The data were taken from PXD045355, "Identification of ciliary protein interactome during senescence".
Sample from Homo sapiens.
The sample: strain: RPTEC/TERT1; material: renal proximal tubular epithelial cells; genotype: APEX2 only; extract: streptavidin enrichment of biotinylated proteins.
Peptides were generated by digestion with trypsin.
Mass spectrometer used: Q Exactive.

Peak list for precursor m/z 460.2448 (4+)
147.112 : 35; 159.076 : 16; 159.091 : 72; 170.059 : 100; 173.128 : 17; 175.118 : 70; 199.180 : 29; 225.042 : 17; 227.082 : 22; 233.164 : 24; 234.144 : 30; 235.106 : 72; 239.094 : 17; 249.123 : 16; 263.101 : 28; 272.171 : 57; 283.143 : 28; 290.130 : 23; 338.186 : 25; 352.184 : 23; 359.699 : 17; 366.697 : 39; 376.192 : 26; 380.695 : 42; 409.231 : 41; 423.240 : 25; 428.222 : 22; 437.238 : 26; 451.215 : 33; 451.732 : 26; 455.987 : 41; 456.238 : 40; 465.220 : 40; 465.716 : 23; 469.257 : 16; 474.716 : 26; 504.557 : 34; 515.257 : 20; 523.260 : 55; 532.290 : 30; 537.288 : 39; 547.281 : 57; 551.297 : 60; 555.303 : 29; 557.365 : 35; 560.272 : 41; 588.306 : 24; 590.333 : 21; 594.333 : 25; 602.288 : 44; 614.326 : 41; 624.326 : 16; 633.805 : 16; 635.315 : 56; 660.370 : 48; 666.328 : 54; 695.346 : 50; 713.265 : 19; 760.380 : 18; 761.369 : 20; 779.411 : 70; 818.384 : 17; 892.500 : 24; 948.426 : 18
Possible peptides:
1. WGPARPGSHLLEQHPR - 99%
Precursor error: +0.3 ppm | Backbone bonds with an ion: 9 of 15 | Protein: Ubiquitin carboxyl-terminal hydrolase 54 (USP54, Q70EL1) | Protein positions: 638-653 | Neutral mass: 1836.950 Da | Residues the ladder does not order: P3-H9
Peak annotations:
m/z 159.091: immonium W
m/z 175.118: y_1
m/z 779.411: y_6
m/z 551.297: y_15 3+
m/z 272.171: y_2
m/z 666.328: y_5
m/z 409.231: y_3
m/z 455.987: p-NH3 4+
m/z 465.220: b_9-NH3 2+
m/z 456.238: p-NH3 4+ isotope
m/z 537.288: y_4
m/z 532.290: y_14 3+
m/z 892.500: y_7